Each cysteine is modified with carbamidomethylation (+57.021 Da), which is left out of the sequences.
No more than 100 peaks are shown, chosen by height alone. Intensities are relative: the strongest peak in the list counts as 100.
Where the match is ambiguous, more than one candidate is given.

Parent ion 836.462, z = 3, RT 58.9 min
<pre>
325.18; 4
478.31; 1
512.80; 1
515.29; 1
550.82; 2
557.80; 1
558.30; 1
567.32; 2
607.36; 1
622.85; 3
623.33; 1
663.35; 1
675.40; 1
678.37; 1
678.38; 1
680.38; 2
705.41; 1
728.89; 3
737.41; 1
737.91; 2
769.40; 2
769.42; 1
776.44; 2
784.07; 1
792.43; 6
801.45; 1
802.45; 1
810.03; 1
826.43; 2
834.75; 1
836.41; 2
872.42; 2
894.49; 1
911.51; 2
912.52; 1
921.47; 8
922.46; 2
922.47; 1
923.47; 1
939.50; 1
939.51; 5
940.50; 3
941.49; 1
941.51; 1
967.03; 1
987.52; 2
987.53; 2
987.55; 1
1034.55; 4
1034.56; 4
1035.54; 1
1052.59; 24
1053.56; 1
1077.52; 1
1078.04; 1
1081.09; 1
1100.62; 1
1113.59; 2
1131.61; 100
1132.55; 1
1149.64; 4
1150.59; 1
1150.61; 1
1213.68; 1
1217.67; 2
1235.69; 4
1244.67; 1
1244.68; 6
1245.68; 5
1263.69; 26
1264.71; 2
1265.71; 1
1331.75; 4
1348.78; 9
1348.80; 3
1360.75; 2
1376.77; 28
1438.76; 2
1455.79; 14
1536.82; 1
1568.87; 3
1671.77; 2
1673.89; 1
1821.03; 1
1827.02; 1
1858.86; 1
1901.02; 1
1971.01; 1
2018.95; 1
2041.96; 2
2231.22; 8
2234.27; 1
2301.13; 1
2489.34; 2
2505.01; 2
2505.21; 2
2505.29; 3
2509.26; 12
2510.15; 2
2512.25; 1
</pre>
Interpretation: YIANLGHGILPNIPLENAEAFIK (0.99)
Molecular formula: C117H183N29O32
Calculated monoisotopic mass: 2506.3584 Da
Matched intensity: 73%
Bonds covered: 15 of 22
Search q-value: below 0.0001
Protein's organism: Chryseobacterium nematophagum
Residues whose order the peaks leave open: Y1-I2, A3-L5, G6-H7, A20-K23
Ion assignments: y4 at 478.31, y10-NH3++ at 557.80, b5-NH3 at 558.30, y11++ at 622.85, b12-H2O++ at 623.33, y6 at 678.37, b13-NH3++ at 680.38, b14-NH3++ at 728.89, b14++ at 737.41, b14++ isotope at 737.91, b7 at 769.40, y7 at 792.43, b8 at 826.43, a9 at 911.51, a9 isotope at 912.52, y8 at 921.47, y8 isotope at 922.47, y8 2nd isotope at 923.47, b9 at 939.51, y18++ at 967.03, y9 at 1034.55, b10 at 1052.59, y10-H2O at 1113.59, y10 at 1131.61, b11 at 1149.64, a12 at 1235.69, y11 at 1244.68, y11 isotope at 1245.68, b12 at 1263.69, a13 at 1348.78, b13 at 1376.77, y13-NH3 at 1438.76, y13 at 1455.79, y14 at 1568.87, b18 at 1901.02, y21 at 2231.22

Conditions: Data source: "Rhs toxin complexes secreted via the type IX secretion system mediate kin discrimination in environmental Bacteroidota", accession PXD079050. The material is from Chryseobacterium nematophagum. Sample conditions: material: culture supernatant (secreted proteins); time: overnight culture; extract: TCA precipitation. The peptides result from digestion with trypsin. Which instrument? timsTOF HT.